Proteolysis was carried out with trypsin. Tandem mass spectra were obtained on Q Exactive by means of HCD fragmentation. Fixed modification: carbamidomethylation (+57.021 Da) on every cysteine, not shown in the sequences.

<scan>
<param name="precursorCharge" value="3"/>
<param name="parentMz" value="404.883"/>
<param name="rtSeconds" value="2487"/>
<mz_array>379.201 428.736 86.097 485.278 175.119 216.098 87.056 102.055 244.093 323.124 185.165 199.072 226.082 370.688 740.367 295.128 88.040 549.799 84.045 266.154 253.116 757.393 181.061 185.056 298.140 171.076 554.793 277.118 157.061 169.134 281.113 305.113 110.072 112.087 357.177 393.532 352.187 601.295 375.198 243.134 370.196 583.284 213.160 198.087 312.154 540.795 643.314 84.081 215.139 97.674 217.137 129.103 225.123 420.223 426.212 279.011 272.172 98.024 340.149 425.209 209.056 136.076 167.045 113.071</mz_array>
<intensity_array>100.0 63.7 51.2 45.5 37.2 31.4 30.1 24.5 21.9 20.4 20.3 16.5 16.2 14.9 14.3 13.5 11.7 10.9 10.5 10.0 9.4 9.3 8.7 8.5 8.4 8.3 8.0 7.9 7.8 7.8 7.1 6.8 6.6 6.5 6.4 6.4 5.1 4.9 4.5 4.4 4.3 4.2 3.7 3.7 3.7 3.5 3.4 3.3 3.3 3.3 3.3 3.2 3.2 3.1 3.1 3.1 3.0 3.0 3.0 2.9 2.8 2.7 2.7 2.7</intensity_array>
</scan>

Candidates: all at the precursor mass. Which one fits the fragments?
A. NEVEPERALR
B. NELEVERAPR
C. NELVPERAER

NELVPERAER, option C. Matched b and y ion counts: 4 for A, 7 for B and 10 for C.

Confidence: 0.99
Ion assignments:
- y1, 175.12
- y3, 375.20
- y4(2+), 266.15
- y6, 757.39
- y6(2+), 379.20
- y7(2+), 428.74
- y8(2+), 485.28
- y9(2+), 549.80
- b2, 244.09
- b3, 357.18
- y5-17, 643.31
- y6-17, 740.37
- y6-18(2+), 370.20
- y6-17(2+), 370.69
- y7-17(2+), 420.22
- y9-18(2+), 540.80
- b2-18, 226.08
- b3-17, 340.15
- a1, 87.06
- a2, 216.10
- LV-28 internal, 185.17
- LV internal, 213.16
- EL-28 internal, 215.14
- EL-18 internal, 225.12
- EL internal, 243.13
- PERAE internal, 583.28
- imm. E-18, 84.05
- imm. L/I, 86.10
- imm. E, 102.06
- imm. R-17, 112.09